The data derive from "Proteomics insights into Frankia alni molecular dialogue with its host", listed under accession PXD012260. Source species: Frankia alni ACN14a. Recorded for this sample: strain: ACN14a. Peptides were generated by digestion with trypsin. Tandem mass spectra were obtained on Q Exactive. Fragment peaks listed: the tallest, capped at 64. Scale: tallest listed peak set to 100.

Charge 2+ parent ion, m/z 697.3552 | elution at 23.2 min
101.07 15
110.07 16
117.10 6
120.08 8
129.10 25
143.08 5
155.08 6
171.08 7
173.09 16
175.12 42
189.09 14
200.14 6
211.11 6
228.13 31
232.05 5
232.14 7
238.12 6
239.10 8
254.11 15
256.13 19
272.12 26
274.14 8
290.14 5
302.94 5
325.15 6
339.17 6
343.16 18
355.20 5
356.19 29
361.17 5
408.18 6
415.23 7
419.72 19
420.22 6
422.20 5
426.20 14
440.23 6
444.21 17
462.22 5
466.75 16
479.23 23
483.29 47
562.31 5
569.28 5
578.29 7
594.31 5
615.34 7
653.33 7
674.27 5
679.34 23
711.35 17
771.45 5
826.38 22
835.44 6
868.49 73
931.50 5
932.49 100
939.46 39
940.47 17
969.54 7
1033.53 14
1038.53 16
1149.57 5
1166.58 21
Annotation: 422.20 = y4 | 479.23 = y5 +G | 578.29 = y6 +V | 679.34 = y7 +T | 835.44 = y9 +GV | 932.49 = y10 +P | 466.75 = y10(2+) | 1033.53 = y11 +T | 189.09 = b2 +TS | 290.14 = b3 +T | 361.17 = b4 +A | 462.22 = b5 +T | 129.10 = y1-18 | 415.23 = y5-64 | 615.34 = y7-64 | 868.49 = y10-64 | 969.54 = y11-64 | 594.31 = y13-18(2+) | 171.08 = b2-18 | 272.12 = b3-18 | 343.16 = b4-18 | 444.21 = b5-18 | 228.13 = int(VGA) | 238.12 = int(TPG-18) | 256.13 = int(TPG) | 274.14 = int(TAT) | 355.20 = int(TPGV)
Candidates:
#1 TSTATPGVTVGAM[Oxidation]GK - confident
Modifications: oxidation on M13
Monoisotopic mass: 1392.6919 Da
Source protein: Arginine biosynthesis bifunctional protein ArgJ (argJ, Q0RFA7)
Protein positions: 157-171
Observed mass: 1392.696 Da
Order not shown by the fragments: T1-S2, G7-V8, A12-K15